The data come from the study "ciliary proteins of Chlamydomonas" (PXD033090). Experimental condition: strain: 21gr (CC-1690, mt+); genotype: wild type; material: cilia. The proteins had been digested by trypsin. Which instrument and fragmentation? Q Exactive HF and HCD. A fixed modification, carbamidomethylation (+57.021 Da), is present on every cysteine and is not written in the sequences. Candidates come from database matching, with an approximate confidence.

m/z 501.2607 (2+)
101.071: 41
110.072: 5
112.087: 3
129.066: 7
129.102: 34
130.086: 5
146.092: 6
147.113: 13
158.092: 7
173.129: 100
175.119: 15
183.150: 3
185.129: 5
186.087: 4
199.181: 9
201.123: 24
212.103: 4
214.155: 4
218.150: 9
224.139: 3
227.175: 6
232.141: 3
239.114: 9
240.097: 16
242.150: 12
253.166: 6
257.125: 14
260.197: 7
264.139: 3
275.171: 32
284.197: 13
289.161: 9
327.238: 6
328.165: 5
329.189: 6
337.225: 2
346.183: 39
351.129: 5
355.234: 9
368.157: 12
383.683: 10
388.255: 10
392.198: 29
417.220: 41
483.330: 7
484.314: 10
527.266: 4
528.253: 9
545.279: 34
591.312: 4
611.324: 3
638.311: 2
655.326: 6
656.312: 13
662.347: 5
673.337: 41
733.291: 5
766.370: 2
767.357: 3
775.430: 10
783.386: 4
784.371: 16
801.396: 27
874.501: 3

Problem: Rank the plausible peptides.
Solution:
  SLQQQAGGGR (0.99)

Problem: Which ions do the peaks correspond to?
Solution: 101.071 = imm(Q), 112.087 = imm(R-NH3), 129.066 = internal AG, 158.092 = y1-NH3, 173.129 = a2, 175.119 = y1, 186.087 = internal AGG, 201.123 = b2, 214.155 = internal LQ-CO, 232.141 = y2, 242.150 = internal LQ, 257.125 = internal QQ, 289.161 = y3, 346.183 = y4, 417.220 = y5, 528.253 = y6-NH3, 545.279 = y6, 656.312 = y7-NH3, 673.337 = y7, 784.371 = y8-NH3, 801.396 = y8

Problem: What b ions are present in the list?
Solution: b2.

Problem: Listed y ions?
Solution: y1, y2, y3, y4, y5, y6, y7 and y8.

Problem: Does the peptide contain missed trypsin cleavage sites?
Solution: No, none.